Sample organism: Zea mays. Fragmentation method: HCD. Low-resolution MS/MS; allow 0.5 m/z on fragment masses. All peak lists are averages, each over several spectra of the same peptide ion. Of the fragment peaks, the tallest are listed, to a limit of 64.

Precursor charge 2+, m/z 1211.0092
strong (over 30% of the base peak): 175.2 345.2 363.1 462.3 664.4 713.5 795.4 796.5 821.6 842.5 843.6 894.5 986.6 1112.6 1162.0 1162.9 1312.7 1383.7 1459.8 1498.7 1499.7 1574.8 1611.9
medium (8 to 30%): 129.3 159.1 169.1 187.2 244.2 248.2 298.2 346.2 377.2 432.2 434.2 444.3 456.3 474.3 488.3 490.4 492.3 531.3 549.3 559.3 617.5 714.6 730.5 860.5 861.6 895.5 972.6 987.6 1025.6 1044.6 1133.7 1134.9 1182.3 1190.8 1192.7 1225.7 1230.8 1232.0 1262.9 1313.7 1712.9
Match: C[Carbamidomethyl]SDVSC[Carbamidomethyl]TIDASLSMVMGDDMVK (0.99)
Elemental formula: C95H161N25O38S5
Theoretical neutral mass: 2420.0038 Da
Matched intensity: 46%
Residues whose order the peaks leave open: C1-S2, G17-D18, M20-K22
Annotation:
mz,ion
363.1,b3
795.4,y7
1498.7,y14
1112.6,y10
1312.7,y12
664.4,y6
894.5,y8
1611.9,y15
345.2,b3-H2O
1383.7,y13
462.3,b4
1499.7,y14 isotope
796.5,y7 isotope
492.3,y4
1225.7,y11
434.2,a4
1712.9,y16
1025.6,y9
248.2,b2
474.3,y4-H2O
549.3,b5
377.2,y3
1313.7,y12 isotope
531.3,b5-H2O
444.3,b4-H2O
895.5,y8 isotope